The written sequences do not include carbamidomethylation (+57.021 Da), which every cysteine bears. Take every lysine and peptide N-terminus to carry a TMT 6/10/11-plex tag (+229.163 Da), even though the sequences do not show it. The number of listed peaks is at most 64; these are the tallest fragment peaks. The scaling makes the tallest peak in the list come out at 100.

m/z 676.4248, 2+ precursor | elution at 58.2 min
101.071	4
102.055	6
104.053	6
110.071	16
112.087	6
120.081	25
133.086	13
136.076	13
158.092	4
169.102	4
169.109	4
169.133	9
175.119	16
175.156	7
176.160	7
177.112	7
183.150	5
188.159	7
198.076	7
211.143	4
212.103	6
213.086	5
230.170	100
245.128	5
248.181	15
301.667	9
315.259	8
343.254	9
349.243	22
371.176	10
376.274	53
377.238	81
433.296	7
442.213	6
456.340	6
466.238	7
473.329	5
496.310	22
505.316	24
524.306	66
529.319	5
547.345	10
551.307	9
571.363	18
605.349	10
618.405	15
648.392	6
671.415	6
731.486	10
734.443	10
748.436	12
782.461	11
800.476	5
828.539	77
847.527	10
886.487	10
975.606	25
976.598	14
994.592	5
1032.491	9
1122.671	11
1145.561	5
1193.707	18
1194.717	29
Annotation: y1 376.274 | y2 505.316 | y3 618.405 | y4 731.486 | y5 828.539 | y6 975.606 | b1 377.238 | b2 524.306 | b4 734.443 | b5 847.527 | a1 349.243 | a2 496.310 | internal-PL-28 183.150 | internal-PL 211.143 | internal-FP 245.128 | immonium E 102.055 | immonium F 120.081 | tag ion 230.170
Peptide: FFPLLEK [confident, 99%]
Elemental formula: C62[13C]8H108N10[15N]2O14
Calculated mass: 1350.8317 Da
Mass error: +2.5 ppm
Share of listed intensity explained: 57%
Protein match: C4-dicarboxylate ABC transporter substrate-binding protein (DQK91_04470, A0A6P1ZK02)
Protein positions: 132-138
Protein's organism: Oceanidesulfovibrio marinus

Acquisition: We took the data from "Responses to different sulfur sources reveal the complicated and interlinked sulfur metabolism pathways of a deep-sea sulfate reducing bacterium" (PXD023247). Sampled organism(s): Oceanidesulfovibrio marinus. Sample conditions: run type: fraction series; strain: CS1; material: cells. The enzyme used for digestion was trypsin. The instrument was Q Exactive Plus, and the fragmentation method was HCD.